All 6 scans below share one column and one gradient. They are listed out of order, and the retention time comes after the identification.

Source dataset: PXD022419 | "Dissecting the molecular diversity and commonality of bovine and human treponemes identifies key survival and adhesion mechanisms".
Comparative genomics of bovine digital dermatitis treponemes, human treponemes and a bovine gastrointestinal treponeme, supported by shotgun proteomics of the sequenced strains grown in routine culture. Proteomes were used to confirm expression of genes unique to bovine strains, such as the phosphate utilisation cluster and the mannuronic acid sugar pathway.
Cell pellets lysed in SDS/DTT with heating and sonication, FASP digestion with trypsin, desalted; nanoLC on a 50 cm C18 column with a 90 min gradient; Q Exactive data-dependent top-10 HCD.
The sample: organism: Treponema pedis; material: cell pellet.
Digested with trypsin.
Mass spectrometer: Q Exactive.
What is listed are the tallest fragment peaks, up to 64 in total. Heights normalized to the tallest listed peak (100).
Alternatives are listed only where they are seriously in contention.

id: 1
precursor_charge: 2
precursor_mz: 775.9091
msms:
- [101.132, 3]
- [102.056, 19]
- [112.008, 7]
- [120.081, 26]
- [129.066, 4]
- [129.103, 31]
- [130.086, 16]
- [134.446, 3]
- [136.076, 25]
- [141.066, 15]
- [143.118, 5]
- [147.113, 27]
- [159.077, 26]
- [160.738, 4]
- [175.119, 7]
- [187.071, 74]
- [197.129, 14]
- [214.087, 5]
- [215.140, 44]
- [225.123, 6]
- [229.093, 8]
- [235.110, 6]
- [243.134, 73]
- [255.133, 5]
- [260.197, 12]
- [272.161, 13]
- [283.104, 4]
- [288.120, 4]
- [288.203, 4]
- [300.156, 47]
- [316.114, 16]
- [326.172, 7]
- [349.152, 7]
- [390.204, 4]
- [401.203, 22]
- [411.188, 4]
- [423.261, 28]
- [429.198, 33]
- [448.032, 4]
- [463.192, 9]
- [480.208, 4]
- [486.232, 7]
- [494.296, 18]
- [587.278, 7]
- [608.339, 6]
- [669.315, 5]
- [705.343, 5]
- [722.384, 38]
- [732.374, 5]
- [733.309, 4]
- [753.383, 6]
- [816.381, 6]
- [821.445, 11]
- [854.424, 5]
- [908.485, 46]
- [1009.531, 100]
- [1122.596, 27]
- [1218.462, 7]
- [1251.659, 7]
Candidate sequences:
1. GEIEITSVNNAYLK: 0.99
Peak assignments: 1009.531 -> y9, 187.071 -> b2, 243.134 -> int(EI), 300.156 -> b3, 908.485 -> y8, 215.140 -> int(IT), 722.384 -> y6, 429.198 -> b4, 129.103 -> y1-H2O, 423.261 -> y3, 147.113 -> y1, 159.077 -> a2, 136.076 -> immonium Y, 401.203 -> a4, 102.056 -> immonium E, 494.296 -> y4, 130.086 -> y1-NH3, 197.129 -> int(IT-H2O), 272.161 -> a3, 260.197 -> y2, 821.445 -> y7, 463.192 -> int(NNAY), 229.093 -> int(NN), 349.152 -> int(NAY), 1251.659 -> y11, 608.339 -> y5, 225.123 -> int(EI-H2O), 235.110 -> int(AY), 411.188 -> b4-H2O
RT: 45.8 min

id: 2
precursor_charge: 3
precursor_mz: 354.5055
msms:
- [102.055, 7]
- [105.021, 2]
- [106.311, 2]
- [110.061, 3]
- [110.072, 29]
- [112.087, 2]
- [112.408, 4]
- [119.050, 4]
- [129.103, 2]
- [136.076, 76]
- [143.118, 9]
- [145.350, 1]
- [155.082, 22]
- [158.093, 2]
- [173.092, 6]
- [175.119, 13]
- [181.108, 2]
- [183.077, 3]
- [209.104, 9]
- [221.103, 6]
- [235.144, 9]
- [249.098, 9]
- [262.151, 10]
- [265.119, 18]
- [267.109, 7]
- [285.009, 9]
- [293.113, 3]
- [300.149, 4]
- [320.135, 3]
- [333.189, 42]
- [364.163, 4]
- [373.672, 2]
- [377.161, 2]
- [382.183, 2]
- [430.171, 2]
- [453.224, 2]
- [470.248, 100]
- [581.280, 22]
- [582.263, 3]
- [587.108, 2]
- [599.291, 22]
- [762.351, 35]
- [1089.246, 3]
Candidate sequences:
1. EAVYEHASR: 0.99
Peak assignments: 470.248 -> y4, 136.076 -> immonium Y, 333.189 -> y3, 762.351 -> y6, 110.072 -> immonium H, 581.280 -> y5-H2O, 599.291 -> y5, 265.119 -> int(YE-CO), 175.119 -> y1, 262.151 -> y2, 209.104 -> int(HA), 249.098 -> int(EH-H2O), 102.055 -> a1, 267.109 -> int(EH), 173.092 -> a2, 300.149 -> y5^2, 183.077 -> b2-H2O, 293.113 -> int(YE), 582.263 -> y5-NH3, 453.224 -> y4-NH3, 158.093 -> y1-NH3, 430.171 -> int(YEH), 112.087 -> immonium R-NH3, 181.108 -> int(HA-CO)
RT: 19.5 min

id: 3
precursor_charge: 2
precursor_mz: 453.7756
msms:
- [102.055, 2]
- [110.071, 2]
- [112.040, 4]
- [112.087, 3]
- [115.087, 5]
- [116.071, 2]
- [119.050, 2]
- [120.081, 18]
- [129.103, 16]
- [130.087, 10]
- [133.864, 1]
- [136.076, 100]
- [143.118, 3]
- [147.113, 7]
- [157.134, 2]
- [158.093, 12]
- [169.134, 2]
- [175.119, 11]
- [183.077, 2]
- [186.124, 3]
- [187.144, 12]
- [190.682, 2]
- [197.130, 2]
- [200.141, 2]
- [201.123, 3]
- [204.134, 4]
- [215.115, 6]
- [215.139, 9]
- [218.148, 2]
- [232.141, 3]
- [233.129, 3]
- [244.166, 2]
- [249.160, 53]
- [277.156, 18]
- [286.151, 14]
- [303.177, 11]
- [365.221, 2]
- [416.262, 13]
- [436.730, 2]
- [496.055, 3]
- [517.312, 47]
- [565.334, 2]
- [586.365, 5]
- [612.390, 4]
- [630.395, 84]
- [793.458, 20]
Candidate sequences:
1. IYITIAGR: 0.99
Peak assignments: 136.076 -> immonium Y, 630.395 -> y6, 249.160 -> a2, 517.312 -> y5, 793.458 -> y7, 277.156 -> b2, 286.151 -> y3-NH3, 416.262 -> y4, 158.093 -> y1-NH3, 187.144 -> int(IT-CO), 175.119 -> y1, 303.177 -> y3, 215.139 -> int(IT), 215.115 -> y2-NH3, 586.365 -> b5-H2O, 612.390 -> y6-H2O, 232.141 -> y2, 112.087 -> immonium R-NH3, 197.130 -> int(IT-H2O)
RT: 39.3 min

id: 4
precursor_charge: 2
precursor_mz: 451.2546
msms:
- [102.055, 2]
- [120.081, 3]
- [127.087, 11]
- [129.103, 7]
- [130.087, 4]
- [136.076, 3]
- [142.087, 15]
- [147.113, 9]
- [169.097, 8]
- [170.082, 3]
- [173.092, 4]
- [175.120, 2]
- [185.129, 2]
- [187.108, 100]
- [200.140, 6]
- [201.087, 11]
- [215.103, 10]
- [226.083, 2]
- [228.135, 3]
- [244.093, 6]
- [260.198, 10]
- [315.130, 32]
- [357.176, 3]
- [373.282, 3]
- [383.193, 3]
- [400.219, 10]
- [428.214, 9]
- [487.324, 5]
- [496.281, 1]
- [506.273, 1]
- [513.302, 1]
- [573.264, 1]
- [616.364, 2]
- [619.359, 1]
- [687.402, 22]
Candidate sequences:
1. DVAENILK: 0.99
Peak assignments: 187.108 -> a2, 315.130 -> int(AEN), 687.402 -> y6, 201.087 -> int(AE), 215.103 -> b2, 260.198 -> y2, 428.214 -> int(AENI), 147.113 -> y1, 129.103 -> y1-H2O, 200.140 -> int(NI-CO), 244.093 -> int(EN), 487.324 -> y4, 173.092 -> int(AE-CO), 130.087 -> y1-NH3, 228.135 -> int(NI), 357.176 -> int(ENI), 373.282 -> y3, 102.055 -> immonium E, 616.364 -> y5, 226.083 -> int(EN-H2O)
RT: 38.0 min

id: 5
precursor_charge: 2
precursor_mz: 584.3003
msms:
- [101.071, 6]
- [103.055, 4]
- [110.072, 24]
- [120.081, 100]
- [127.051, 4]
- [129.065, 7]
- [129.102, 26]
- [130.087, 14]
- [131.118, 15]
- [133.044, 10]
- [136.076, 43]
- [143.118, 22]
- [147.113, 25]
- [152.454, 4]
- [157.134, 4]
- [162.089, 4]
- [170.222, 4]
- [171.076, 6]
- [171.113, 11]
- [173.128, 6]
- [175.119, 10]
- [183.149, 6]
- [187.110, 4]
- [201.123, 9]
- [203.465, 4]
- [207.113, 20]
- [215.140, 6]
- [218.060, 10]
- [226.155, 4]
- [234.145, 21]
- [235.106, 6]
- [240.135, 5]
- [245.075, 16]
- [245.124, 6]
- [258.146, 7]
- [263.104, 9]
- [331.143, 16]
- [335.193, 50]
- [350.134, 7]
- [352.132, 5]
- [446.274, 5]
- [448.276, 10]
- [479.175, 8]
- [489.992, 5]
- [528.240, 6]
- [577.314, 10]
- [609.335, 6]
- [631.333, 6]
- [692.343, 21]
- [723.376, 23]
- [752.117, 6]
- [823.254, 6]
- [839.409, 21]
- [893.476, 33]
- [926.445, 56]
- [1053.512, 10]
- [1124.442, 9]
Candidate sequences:
1. AGLSFDEITSK: 0.99
Peak assignments: 120.081 -> immonium F, 926.445 -> y8, 335.193 -> y3, 129.102 -> y1-H2O, 147.113 -> y1, 143.118 -> int(GL-CO), 234.145 -> y2, 839.409 -> y7, 692.343 -> y6, 207.113 -> int(SF-CO), 245.075 -> int(DE), 130.087 -> y1-NH3, 171.113 -> int(GL), 448.276 -> y4, 577.314 -> y5, 263.104 -> int(FD), 201.123 -> int(LS), 479.175 -> int(SFDE), 258.146 -> int(GLS), 350.134 -> int(SFD), 129.065 -> b2, 173.128 -> int(LS-CO), 235.106 -> int(SF), 101.071 -> a2, 215.140 -> int(IT), 240.135 -> int(GLS-H2O)
RT: 44.2 min

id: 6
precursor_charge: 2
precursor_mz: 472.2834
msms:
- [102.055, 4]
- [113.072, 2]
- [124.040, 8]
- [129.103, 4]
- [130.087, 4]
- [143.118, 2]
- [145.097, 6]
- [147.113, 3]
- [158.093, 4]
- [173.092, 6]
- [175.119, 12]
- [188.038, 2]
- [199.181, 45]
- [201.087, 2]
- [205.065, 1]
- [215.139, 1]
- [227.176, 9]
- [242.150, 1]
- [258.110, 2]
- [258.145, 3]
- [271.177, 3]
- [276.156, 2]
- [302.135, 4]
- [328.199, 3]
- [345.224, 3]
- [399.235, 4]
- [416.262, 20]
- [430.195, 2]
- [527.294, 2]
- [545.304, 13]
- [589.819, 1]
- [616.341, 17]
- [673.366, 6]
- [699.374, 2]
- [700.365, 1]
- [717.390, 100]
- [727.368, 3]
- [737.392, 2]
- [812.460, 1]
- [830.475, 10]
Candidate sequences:
1. IITAEAGIR: 0.99
Peak assignments: 717.390 -> y7, 199.181 -> a2, 416.262 -> y4, 616.341 -> y6, 545.304 -> y5, 175.119 -> y1, 830.475 -> y8, 227.176 -> b2, 173.092 -> int(TA), 145.097 -> int(TA-CO), 302.135 -> int(TAE), 399.235 -> y4-NH3, 158.093 -> y1-NH3, 102.055 -> immonium E, 345.224 -> y3, 328.199 -> y3-NH3, 271.177 -> y2-NH3, 201.087 -> int(AE), 527.294 -> y5-H2O, 699.374 -> y7-H2O, 258.110 -> int(EAG), 812.460 -> y8-H2O, 215.139 -> int(IT), 700.365 -> y7-NH3, 242.150 -> int(AGI)
RT: 30.6 min